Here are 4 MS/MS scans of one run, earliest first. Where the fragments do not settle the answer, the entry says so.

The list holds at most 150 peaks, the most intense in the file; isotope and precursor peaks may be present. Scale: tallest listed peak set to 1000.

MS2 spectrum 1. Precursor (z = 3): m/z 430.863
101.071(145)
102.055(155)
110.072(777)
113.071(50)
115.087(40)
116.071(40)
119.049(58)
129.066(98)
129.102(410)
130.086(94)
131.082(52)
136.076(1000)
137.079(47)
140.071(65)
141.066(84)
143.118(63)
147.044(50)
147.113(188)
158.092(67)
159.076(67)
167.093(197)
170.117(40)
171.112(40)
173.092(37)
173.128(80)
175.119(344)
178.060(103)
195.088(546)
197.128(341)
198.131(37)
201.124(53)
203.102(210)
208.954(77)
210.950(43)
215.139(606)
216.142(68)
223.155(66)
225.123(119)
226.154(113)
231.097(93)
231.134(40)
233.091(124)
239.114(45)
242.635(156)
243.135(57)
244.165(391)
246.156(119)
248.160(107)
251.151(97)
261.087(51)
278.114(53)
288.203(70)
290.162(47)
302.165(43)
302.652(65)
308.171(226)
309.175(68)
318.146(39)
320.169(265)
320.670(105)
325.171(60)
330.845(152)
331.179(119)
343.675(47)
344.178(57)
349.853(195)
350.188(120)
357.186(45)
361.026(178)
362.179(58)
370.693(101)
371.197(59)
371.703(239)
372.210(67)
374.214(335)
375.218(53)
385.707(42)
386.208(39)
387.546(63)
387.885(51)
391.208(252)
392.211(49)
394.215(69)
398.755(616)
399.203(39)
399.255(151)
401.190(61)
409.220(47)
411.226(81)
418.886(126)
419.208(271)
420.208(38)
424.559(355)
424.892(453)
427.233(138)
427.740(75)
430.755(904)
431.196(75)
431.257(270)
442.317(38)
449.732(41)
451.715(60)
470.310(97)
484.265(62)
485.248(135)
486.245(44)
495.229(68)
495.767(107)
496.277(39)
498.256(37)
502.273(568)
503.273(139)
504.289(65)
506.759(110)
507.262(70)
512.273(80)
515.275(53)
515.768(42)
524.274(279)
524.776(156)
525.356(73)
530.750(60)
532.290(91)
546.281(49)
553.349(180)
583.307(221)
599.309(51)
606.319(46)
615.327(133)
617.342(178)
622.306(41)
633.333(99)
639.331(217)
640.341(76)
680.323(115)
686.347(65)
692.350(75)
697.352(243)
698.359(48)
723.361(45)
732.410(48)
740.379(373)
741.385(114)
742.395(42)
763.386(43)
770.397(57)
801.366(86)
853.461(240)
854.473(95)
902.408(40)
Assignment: TEASTDSC(pam)HLR - possible, 40% or none of these - possible, 60%
Fragment annotation: imm. E 102.055; imm. H 110.072; y1-NH3 158.092; y1 175.119; a2 203.102; b2 231.097; y2 288.203; y5²⁺ 343.675; y6²⁺ 401.190; y7²⁺ 451.715; y8²⁺ 495.229; y9²⁺ 530.750; y4 599.309; y5 686.347; y6 801.366; y7 902.408

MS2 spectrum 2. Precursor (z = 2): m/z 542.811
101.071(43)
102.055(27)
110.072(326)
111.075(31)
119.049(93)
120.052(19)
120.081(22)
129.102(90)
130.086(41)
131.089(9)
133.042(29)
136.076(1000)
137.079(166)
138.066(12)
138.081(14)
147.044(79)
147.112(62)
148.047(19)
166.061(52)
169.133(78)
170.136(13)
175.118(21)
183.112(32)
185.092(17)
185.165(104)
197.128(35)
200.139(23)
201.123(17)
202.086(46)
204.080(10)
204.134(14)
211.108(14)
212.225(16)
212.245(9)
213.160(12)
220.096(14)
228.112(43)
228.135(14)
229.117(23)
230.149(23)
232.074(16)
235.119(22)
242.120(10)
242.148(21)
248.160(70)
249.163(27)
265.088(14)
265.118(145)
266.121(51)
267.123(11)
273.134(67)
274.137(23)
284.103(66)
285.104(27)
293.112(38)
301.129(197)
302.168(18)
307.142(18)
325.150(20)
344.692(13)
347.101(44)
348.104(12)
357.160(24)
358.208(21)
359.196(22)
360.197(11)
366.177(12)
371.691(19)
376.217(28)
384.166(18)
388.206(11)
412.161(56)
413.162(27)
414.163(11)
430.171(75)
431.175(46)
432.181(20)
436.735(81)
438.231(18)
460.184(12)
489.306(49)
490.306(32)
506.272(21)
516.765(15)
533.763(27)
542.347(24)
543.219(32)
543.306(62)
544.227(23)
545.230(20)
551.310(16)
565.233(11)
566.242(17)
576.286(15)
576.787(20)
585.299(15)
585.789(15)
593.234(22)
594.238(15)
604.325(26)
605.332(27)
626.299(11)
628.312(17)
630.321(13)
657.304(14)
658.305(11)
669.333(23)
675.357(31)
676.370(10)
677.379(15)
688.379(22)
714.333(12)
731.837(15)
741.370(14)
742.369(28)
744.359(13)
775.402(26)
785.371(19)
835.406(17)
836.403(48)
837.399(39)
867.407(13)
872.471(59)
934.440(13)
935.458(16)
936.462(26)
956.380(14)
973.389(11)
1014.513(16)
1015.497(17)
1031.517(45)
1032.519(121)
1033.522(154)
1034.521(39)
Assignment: VIPSHLAYGK - likely, 80% or none of these - unlikely, 20%
Fragment annotation: imm. H 110.072; imm. H 13C 111.075; y1-H2O 129.102; y1-NH3 130.086; y1-NH3 13C 131.089; imm. Y 136.076; imm. Y 13C 137.079; imm. Y 13C2 138.081; y1 147.112; a2 185.165; y2 204.134; b2 213.160; y6²⁺ 344.692; y7²⁺ 388.206; y8²⁺ 436.735; y4 438.231; internal PSHLA 506.272; y5 551.310; internal PSHLAY 669.333; y6 688.379; y7 775.402; y8 872.471

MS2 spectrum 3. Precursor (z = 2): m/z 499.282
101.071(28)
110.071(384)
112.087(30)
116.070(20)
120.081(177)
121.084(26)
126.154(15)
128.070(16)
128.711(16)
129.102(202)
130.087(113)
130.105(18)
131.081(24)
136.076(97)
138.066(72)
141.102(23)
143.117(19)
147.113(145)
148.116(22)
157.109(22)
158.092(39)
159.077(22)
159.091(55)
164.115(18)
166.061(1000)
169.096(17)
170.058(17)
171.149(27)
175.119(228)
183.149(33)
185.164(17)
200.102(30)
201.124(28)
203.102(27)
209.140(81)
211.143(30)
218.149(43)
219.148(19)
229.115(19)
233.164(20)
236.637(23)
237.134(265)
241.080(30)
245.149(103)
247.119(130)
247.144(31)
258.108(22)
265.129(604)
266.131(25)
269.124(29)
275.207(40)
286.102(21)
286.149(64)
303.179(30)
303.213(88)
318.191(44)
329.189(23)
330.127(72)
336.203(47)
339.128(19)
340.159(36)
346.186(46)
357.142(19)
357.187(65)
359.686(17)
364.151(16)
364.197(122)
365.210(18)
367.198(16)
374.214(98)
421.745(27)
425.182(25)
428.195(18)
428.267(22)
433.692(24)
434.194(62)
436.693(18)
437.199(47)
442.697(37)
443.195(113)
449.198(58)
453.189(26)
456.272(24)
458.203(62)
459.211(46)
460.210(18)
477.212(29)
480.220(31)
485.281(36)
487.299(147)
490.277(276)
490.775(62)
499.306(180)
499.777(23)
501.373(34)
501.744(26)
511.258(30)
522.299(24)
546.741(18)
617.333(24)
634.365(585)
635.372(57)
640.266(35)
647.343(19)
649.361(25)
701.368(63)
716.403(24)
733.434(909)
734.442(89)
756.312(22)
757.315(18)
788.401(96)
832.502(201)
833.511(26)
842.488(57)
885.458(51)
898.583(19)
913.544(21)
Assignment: (fo)-HVVFIAQR - probable, 90%
Theoretical neutral mass: 996.5505 Da
Fragment annotation: imm. Q 101.071; imm. H 110.071; imm. R-NH3 112.087; imm. F 120.081; imm. F 13C 121.084; a1 138.066; y1-H2O 157.109; y1-NH3 158.092; b1 166.061; y1 175.119; internal AQ 200.102; internal VF-CO 219.148; a2 237.134; b2-H2O 247.119; internal VF 247.144; b2 265.129; b2 13C 266.131; y2-NH3 286.149; y2 303.179; a3 336.203; b3-H2O 346.186; y3-NH3 357.187; b3 364.197; y3 374.214; y4 487.299; precursor-H2O²⁺ 490.277; precursor-H2O²⁺ 13C 490.775; y5 634.365; y5 13C 635.372; y6-NH3 716.403; y6 733.434; y6 13C 734.442; y7 832.502; y7 13C 833.511

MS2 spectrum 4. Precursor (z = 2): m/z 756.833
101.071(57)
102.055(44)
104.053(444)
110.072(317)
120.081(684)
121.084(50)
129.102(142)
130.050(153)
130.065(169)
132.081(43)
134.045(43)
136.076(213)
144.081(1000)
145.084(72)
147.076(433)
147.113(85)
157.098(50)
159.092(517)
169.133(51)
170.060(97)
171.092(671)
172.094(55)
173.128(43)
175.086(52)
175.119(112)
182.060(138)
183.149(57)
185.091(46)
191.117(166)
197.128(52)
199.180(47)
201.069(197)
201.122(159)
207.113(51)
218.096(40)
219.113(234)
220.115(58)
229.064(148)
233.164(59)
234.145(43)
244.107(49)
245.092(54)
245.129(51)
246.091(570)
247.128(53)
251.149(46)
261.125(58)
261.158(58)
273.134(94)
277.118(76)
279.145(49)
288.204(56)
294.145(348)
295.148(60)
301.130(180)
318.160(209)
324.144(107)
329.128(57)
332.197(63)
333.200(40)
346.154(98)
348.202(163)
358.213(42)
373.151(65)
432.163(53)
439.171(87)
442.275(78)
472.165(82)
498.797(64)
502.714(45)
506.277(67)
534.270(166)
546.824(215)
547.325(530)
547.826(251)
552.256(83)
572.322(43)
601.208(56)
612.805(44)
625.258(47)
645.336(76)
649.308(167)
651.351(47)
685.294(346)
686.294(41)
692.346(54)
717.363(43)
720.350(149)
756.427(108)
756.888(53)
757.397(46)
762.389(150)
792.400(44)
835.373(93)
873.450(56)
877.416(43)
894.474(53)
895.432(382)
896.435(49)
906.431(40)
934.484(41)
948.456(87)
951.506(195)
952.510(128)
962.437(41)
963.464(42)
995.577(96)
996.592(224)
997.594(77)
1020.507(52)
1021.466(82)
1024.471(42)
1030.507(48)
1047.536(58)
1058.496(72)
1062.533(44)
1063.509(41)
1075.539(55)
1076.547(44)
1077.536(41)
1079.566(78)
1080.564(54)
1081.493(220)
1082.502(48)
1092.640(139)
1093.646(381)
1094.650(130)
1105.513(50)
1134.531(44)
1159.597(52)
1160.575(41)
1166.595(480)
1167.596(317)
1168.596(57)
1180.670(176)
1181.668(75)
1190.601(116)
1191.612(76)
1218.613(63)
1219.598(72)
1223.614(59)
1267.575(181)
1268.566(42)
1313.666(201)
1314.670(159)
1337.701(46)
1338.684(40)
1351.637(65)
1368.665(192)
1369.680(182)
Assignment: MNWGEPIHWDLD - likely, 80% or none of these - unlikely, 20%
Fragment annotation: imm. E 102.055; imm. M 104.053; imm. H 110.072; y1 134.045; imm. W 159.092; a2 218.096; b2-NH3 229.064; b2 246.091; y2 247.128; internal PIH 348.202; internal WGE 373.151; internal HWD 439.171; b4-NH3 472.165; internal IHWD 552.256; b5-NH3 601.208; b10-NH3²⁺ 625.258; internal PIHWD 649.308; y5 685.294; y5 13C 686.294; internal PIHWDL 762.389; y7-H2O 877.416; y7 895.432; y7 13C 896.435; y8 1024.471; y9 1081.493; y9 13C 1082.502; y10 1267.575

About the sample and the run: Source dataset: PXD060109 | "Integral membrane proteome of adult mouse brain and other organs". Sample: Mus musculus. The sample: genotype: wild type; material: spleen; extract: integral membrane fraction (carbonate-extracted); time: adult. Digestion was done with trypsin.